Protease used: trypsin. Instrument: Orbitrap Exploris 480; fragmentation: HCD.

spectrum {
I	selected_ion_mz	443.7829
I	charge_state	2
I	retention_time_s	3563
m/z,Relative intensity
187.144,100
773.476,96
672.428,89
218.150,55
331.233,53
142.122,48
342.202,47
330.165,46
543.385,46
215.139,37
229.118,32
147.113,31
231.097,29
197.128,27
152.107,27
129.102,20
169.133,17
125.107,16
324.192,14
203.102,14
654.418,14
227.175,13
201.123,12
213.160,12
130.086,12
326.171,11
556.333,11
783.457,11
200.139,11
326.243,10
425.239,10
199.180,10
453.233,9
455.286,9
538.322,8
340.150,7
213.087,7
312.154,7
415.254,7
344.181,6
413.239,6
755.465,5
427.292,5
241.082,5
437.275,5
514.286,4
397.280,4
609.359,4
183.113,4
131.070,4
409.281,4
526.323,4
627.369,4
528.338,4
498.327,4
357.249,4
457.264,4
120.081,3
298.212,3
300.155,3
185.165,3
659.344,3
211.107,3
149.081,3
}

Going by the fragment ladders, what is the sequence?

The neutral mass is 885.551 Da for the 2+ precursor at m/z 443.7829.

Reading the y ions from the C-terminus, with water plus a proton (19.018) as the start:
y1 147.113: +128.095 = K
y2 218.150: +71.037 = A
y3 331.233: +113.083 = L/I
y5 543.385: +212.152 = possibly L/I + V (order not shown)
y6 672.428: +129.043 = E
y7 773.476: +101.048 = T
From the last y ion to the whole peptide (MH+): 113.08 = L/I

b series (read from the N-terminus; start 1.007, a proton):
b2 215.139: +214.132 = possibly L/I + T (order not shown)
b3 344.181: +129.042 = E
b5 556.333: +212.152 = possibly L/I + V (order not shown)
The gap from the last b ion to the whole peptide (MH+, less water) is 312.21, which corresponds to tentatively R + R

So far the sequence reads LTE<212.152>LAK, with masses in place of the unread parts. Mass does not tell L from I, so L stands for either.

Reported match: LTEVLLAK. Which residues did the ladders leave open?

VL weighs 212.152, for the gap of 212.152.
The whole peptide comes to 885.554 Da, against 885.551 measured.

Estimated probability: 99%
Fragment annotation: 129.102 is y1-H2O, 130.086 is y1-NH3, 147.113 is y1, 185.165 is int(VL-CO), 187.144 is a2, 197.128 is b2-H2O, 199.180 is int(LL-CO), 200.139 is y2-H2O, 201.123 is y2-NH3, 203.102 is int(TE-CO), 211.107 is int(EV-H2O), 213.087 is int(TE-H2O), 213.160 is int(VL), 215.139 is b2, 218.150 is y2, 227.175 is int(LL), 229.118 is int(EV), 231.097 is int(TE), 298.212 is int(LLA), 312.154 is int(TEV-H2O), 324.192 is int(EVL-H2O), 326.171 is b3-H2O, 326.243 is int(VLL), 330.165 is int(TEV), 331.233 is y3, 342.202 is int(EVL), 344.181 is b3, 397.280 is int(VLLA), 425.239 is b4-H2O, 427.292 is y4-NH3, 455.286 is int(EVLL), 528.338 is a5, 538.322 is b5-H2O, 543.385 is y5, 556.333 is b5, 654.418 is y6-H2O, 672.428 is y6, 755.465 is y7-H2O, 773.476 is y7